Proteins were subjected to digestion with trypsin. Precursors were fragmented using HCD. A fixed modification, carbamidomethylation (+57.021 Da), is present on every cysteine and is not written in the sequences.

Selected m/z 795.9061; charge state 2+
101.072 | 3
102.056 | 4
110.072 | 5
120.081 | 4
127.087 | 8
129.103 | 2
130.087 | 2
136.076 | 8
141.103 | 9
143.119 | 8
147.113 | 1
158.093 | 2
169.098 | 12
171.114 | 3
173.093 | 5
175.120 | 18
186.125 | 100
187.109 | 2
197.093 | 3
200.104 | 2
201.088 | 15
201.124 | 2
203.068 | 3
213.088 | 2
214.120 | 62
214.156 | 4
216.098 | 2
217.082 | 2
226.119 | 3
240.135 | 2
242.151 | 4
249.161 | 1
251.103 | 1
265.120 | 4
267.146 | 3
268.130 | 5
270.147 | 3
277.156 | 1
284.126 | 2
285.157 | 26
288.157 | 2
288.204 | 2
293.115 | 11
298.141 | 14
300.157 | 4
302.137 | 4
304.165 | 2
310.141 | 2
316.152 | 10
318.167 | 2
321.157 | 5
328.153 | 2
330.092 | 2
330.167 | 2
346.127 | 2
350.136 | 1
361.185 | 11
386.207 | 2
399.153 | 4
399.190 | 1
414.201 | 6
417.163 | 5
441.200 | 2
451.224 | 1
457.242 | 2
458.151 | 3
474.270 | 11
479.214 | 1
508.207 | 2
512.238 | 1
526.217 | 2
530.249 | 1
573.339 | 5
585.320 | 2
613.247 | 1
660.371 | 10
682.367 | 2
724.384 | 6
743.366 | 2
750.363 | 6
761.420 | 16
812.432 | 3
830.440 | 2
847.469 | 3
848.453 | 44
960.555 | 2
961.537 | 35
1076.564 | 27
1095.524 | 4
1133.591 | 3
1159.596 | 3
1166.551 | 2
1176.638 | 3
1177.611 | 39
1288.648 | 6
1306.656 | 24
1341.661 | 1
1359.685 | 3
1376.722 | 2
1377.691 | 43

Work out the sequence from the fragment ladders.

The precursor is at m/z 795.9061, its charge is 2+, and its neutral mass is 1589.798 Da.

y series, C-terminal end first, starting from the mass of water plus a proton (19.018):
y1 175.120: +156.102 = R
y2 304.165: +129.045 = possibly E
y3 361.185: +57.020 = G
y4 474.270: +113.085 = L/I
y5 573.339: +99.069 = V
y6 660.371: +87.032 = S
y7 761.420: +101.049 = T
y8 848.453: +87.033 = S
y9 961.537: +113.084 = L/I
y10 1076.564: +115.027 = D
y11 1177.611: +101.047 = T
y12 1306.656: +129.045 = E
y13 1377.691: +71.035 = A
Step from the final y ion to the whole peptide (MH+): 213.11 = maybe G + R, or N + V; order not shown

Here is the b series, read from the N-terminus and starting from a proton (1.007):
b2 214.120: +213.113 = maybe G + R, or N + V; order not shown
b3 285.157: +71.037 = A
b4 414.201: +129.044 = E
b ion 743.366: +329.165 = unidentified residues

Reading, N- to C-terminus: <213.113>AETDLSTSVLG<129.045>R (unresolved stretches are given as masses). L stands for leucine or isoleucine, which have the same mass.

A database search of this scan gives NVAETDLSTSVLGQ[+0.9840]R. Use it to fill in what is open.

NV accounts for the 213.113 gap (calc. 213.111).
Q[+0.9840] accounts for the 129.045 gap (calc. 129.043).
Peptide mass: 1589.790 Da (calculated).

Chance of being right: 99%
Assignments:
ion	m/z
immonium E	102.056
internal VA-CO	143.119
y1-NH3+	158.093
internal SV-H2O	169.098
internal VA	171.114
internal AE-CO	173.093
y1+	175.120
a2+	186.125
internal SV	187.109
b2-NH3+	197.093
internal AE	201.088
internal LS	201.124
b2+	214.120
internal TD	217.082
b3-H2O+	267.146
b3-NH3+	268.130
internal TSV-H2O	270.147
internal AET-H2O	284.126
b3+	285.157
internal TSV	288.157
internal DLS-H2O	298.141
internal VAE	300.157
internal AET	302.137
y2+	304.165
internal DLS	316.152
internal TDL	330.167
internal ETD	346.127
y3+	361.185
a4+	386.207
b4+	414.201
internal AETD	417.163
y4-NH3+	457.242
y4+	474.270
y5+	573.339
b6-NH3+	613.247
y6+	660.371
b7+	743.366
y7+	761.420
y8-H2O+	830.440
y8+	848.453
y9+	961.537
y10+	1076.564
y11-H2O+	1159.596
y11+	1177.611
y12-H2O+	1288.648
y12+	1306.656
y13-H2O+	1359.685
y13+	1377.691